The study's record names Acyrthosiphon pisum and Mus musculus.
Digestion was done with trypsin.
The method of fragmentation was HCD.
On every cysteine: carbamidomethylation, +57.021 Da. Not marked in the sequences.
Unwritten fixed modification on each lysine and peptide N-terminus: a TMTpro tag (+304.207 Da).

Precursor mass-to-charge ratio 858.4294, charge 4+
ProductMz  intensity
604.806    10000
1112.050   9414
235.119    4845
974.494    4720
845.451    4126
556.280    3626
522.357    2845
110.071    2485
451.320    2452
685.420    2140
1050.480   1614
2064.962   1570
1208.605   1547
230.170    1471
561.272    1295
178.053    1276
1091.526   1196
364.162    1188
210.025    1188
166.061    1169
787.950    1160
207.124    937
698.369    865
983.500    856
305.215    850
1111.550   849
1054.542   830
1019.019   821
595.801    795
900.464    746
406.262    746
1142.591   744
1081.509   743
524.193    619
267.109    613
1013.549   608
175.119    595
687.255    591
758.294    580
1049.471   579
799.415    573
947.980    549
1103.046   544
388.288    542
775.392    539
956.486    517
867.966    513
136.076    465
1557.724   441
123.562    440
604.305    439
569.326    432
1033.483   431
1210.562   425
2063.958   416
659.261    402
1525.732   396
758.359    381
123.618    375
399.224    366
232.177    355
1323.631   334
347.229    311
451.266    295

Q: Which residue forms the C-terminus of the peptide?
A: K = lysine.

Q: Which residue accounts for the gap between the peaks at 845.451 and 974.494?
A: Observed difference: 129.043. Matching residue: glutamate (E). Residue mass: 129.043.

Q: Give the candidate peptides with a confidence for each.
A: TYETTLEKCCAAADPHECYAK
Certainty: near certain, 99%
Next best: nothing close

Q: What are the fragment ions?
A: {"110.07": "immonium H", "136.08": "immonium Y", "207.12": "internal PH-CO", "235.12": "internal PH", "267.11": "internal HE", "305.22": "cleaved tag", "364.16": "internal PHE", "406.26": "b1", "451.32": "y1", "522.36": "y2", "524.19": "internal PHEC", "556.28": "y6++", "569.33": "b2", "595.80": "y7-H2O++", "604.81": "y7++", "685.42": "y3", "687.26": "internal PHECY", "698.37": "b3", "758.29": "internal PHECYA", "787.95": "b8++", "799.42": "b4", "845.45": "y4", "867.97": "b9++", "900.46": "b5", "947.98": "b10++", "956.49": "y5-H2O", "974.49": "y5", "983.50": "b11++", "1013.55": "b6", "1019.02": "b12++", "1054.54": "b13++", "1103.05": "b14-H2O++", "1111.55": "y6", "1112.05": "b14++", "1142.59": "b7", "1208.61": "y7", "1323.63": "y8"}